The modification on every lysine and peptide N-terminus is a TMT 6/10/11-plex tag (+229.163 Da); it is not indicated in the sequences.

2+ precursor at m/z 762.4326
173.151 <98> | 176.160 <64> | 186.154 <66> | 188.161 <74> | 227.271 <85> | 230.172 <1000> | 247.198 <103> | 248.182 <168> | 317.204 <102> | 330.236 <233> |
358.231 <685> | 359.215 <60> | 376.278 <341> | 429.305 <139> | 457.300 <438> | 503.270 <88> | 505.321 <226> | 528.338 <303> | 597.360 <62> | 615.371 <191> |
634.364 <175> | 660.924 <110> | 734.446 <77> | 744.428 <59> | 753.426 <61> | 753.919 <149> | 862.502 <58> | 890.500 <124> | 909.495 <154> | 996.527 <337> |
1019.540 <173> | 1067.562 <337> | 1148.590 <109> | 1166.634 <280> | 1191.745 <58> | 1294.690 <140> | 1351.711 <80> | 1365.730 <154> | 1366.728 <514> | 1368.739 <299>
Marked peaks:
376.278  y1+
505.321  y2+
634.364  y3+
909.495  y5+
996.527  y6+
1067.562  y7+
1166.634  y8+
358.231  b1+
457.300  b2+
528.338  b3+
615.371  b4+
890.500  b6+
1019.540  b7+
1148.590  b8+
597.360  b4-H2O+
744.428  b5-H2O+
330.236  a1+
429.305  a2+
862.502  a6+
753.426  parent-H2O++
753.919  parent-NH3++
230.172  cleaved tag
Proposed peptide: QVASFQEEK
Confidence: confident
Also possible: none
Chemical formula: C62[13C]8H112N14[15N]2O21 | Theoretical neutral mass: 1522.8397 Da | Precursor error: +7.2 ppm | Share of listed intensity explained: 71% | Cleavages seen: 7 of 8 | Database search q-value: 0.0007 | Protein match: Catenin alpha-1 (CTNNA1, P35221) | Protein positions: 687-695 | Observed mass: 1522.851 Da | Residues whose order the peaks leave open: F5-Q6

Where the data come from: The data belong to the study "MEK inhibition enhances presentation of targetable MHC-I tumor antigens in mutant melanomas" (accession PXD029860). This sample is of Homo sapiens origin. The study asks how MEK inhibition changes the repertoire of MHC-I-presented peptides in NRAS or BRAF mutant melanoma cell lines. Quantitative immunopeptidomics, with ubiquitination and protein expression profiling, compared MEK inhibitor-treated cells with controls to find upregulated tumor antigens that can then be targeted with pMHC-specific T cell engagers and antibody drug conjugates. Experimental condition: strain: SK-MEL-28; material: melanoma cells. The peptides result from digestion with trypsin. Spectra were acquired by HCD fragmentation; the instrument was Orbitrap Exploris 480.